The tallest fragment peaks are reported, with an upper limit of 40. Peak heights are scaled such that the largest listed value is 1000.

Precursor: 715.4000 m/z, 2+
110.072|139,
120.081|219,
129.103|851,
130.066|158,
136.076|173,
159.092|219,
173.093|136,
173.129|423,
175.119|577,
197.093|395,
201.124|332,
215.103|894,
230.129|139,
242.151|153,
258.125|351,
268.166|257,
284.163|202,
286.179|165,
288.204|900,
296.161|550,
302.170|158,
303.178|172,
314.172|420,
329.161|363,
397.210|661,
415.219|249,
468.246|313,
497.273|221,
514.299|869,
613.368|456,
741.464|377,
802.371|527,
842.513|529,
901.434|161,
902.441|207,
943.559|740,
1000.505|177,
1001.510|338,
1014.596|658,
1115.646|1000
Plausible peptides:
- [Carbamyl]-ATVTATTKVPEIR - highly likely
Mods: carbamylation on the N-terminus
Molecular formula: C61H108N18O21
Error: -5.7 ppm
Explained intensity: 42%
Bonds covered: 9 of 12
Source protein: RuvB-like 2 (RUVBL2, Q9Y230)
Neutral mass: 1428.785 Da
Residues the ladder does not order: A1-V3, P10-E11
Peak labels:
| m/z | ion |
|---|---|
| 1115.646 | y10+ |
| 288.204 | y2+ |
| 514.299 | y4+ |
| 943.559 | y8+ |
| 1014.596 | y9+ |
| 175.119 | y1+ |
| 842.513 | y7+ |
| 613.368 | y5+ |
| 741.464 | y6+ |
| 497.273 | y4-NH3+ |
| 284.163 | internal TVT-H2O |
| 302.170 | internal TVT |

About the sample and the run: Source species: Homo sapiens. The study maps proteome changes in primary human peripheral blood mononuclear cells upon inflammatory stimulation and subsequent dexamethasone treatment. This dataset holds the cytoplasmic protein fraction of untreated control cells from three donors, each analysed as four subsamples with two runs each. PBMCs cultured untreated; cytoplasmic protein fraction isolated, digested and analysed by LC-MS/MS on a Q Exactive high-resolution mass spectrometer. Conditions of this sample: material: peripheral blood mononuclear cells; treatment: untreated control; extract: cytoplasmic proteins; method: LC-MS/MS, Q Exactive. Proteolysis: trypsin. For these spectra the fragmentation method was HCD.